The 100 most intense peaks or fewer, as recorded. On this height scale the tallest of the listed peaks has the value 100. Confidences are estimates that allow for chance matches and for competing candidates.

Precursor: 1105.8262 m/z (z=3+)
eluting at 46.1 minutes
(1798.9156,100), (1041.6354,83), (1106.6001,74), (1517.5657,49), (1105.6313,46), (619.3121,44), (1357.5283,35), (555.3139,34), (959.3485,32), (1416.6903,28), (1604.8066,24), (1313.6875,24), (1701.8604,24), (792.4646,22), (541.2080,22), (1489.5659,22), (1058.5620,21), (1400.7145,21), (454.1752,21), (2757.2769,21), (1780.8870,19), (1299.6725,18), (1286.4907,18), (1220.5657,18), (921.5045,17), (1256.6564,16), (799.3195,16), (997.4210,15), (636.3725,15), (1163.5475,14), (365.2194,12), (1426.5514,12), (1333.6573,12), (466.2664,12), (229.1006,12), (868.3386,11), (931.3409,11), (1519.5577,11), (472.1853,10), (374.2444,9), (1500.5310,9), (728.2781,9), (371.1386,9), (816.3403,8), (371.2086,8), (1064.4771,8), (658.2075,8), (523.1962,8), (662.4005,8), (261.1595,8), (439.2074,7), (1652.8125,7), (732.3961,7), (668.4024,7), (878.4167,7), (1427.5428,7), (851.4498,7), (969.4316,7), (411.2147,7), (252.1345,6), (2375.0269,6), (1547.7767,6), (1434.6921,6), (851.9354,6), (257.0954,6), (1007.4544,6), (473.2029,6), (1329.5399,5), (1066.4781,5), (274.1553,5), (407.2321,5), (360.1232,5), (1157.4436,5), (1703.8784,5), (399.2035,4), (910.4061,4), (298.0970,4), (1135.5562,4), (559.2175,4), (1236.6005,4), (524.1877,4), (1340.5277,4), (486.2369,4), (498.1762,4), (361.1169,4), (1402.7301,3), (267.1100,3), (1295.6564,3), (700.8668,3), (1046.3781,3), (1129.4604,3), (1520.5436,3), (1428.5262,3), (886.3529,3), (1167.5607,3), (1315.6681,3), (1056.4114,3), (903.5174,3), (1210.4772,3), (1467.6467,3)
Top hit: C[Pyro-carbamidomethyl]INTSPGFHC[Carbamidomethyl]EAC[Carbamidomethyl]PPGFSGPTHEGVGLTFAK, probability 0.75
Measured neutral mass: 3314.457 Da
Peak annotations:
| m/z | ion |
|---|---|
| 229.1006 | a2 |
| 252.1345 | internal PPG |
| 257.0954 | b2 |
| 267.1100 | internal HE |
| 298.0970 | internal HC[Carbamidomethyl] |
| 361.1169 | internal C[Carbamidomethyl]EA |
| 365.2194 | y3 |
| 371.1386 | b3 |
| 399.2035 | internal PPGF |
| 439.2074 | internal PGFH |
| 454.1752 | b4-18 |
| 466.2664 | y4 |
| 472.1853 | b4 |
| 486.2369 | internal PPGFS |
| 498.1762 | internal HC[Carbamidomethyl]EA |
| 541.2080 | b5-18 |
| 559.2175 | b5 |
| 636.3725 | y6 |
| 700.8668 | y14(2+) |
| 728.2781 | internal PGFHC[Carbamidomethyl]E |
| 792.4646 | y8 |
| 921.5045 | y9 |
| 969.4316 | a9 |
| 997.4210 | b9 |
| 1058.5620 | y10 |
| 1129.4604 | b21(2+) |
| 1157.4436 | b10 |
| 1256.6564 | y12 |
| 1286.4907 | b11 |
| 1313.6875 | y13 |
| 1329.5399 | a12 |
| 1357.5283 | b12 |
| 1400.7145 | y14 |
| 1489.5659 | a13 |
| 1500.5310 | b13-17 |
| 1517.5657 | b13 |
| 1547.7767 | y15 |
| 1604.8066 | y16 |
| 1701.8604 | y17 |
| 1780.8870 | y18-18 |
| 1798.9156 | y18 |
| 2757.2769 | y26 |

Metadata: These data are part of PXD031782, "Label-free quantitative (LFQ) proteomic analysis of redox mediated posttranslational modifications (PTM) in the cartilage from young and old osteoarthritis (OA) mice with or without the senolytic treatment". The biological material was derived from Mus musculus. Recorded for this sample: strain: C57BL/6; material: knee joint cartilage; health: osteoarthritis (anterior cruciate ligament transection). Proteolysis was carried out with trypsin. The mass spectrometer used for acquisition was Q Exactive HF.